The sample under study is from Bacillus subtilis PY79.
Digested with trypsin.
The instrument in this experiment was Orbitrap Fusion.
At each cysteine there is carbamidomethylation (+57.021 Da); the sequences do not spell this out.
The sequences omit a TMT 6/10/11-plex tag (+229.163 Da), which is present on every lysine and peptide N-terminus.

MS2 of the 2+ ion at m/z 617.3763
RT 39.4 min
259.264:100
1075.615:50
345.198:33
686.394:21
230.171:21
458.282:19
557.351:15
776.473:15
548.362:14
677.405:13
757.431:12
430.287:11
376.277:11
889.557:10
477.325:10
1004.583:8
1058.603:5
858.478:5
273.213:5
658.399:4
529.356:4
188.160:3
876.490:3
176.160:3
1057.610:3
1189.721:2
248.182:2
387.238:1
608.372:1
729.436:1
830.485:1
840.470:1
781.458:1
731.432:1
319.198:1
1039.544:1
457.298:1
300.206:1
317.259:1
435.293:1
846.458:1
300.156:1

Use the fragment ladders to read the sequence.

The precursor's neutral mass is 1232.738 Da, given m/z 617.3763 and charge 2+.

y ladder, read from the C-terminal end, beginning with water plus a proton (19.018):
y1 376.277: +357.259 = K(+229.16)
y2 477.325: +101.048 = T
y3 548.362: +71.037 = A
y4 677.405: +129.043 = E
y5 776.473: +99.068 = V
y6 889.557: +113.084 = L/I
From the last y ion to the whole peptide (MH+): 344.19 = D with the terminal +229.16

b fragments, read from the N-terminus, starting with one proton (1.007):
b1 345.198: +344.191 = D with the terminal +229.16
b2 458.282: +113.084 = L/I
b3 557.351: +99.069 = V
b4 686.394: +129.043 = E
b5 757.431: +71.037 = A
b6 858.478: +101.047 = T
Step from the final b ion to the whole peptide (MH+ - H2O): 357.26 = K(+229.16)

The matched peptide reads DIVEATK and has a calculated mass of 1232.738 Da. The masses do not tell L from I, so that choice is not read from the ladders.

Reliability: firm, 99%
Explained peaks:
b1	345.198
b4	686.394
intact tag	230.171
b2	458.282
b3	557.351
y5	776.473
y3	548.362
y4	677.405
b5	757.431
a2	430.287
y1	376.277
y6	889.557
y2	477.325
b6	858.478
a4	658.399
a3	529.356
prec-H2O^2+	608.372
a5	729.436
a6	830.485
b6-H2O	840.470
int VEA	300.156